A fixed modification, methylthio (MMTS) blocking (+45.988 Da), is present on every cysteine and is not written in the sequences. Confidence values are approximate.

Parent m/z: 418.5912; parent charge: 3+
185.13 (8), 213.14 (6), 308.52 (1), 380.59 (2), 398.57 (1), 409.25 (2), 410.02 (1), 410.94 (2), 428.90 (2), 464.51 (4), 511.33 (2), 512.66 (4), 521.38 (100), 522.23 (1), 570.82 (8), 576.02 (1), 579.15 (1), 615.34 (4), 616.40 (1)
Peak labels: 521.38 is y10++ | 570.82 is y11++ | 185.13 is a2+ | 213.14 is b2+ | 615.34 is y6+ | 464.51 is y9++ | 616.40 is y6+ isotope
Suggested sequence: LVNALQPGSVKK
ID confidence: 99%
Mods: none
Elemental formula: C56H100N16O16
Share of listed intensity explained: 87%
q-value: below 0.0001

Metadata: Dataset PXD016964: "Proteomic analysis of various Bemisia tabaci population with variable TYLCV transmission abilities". In terms of species, the sample is from Bemisia tabaci. Sample details: material: whole adult insects; medium: cotton seedlings. Enzyme: trypsin. Analysis was carried out on LTQ Orbitrap Velos. Low-resolution MS/MS; allow 0.5 m/z on fragment masses.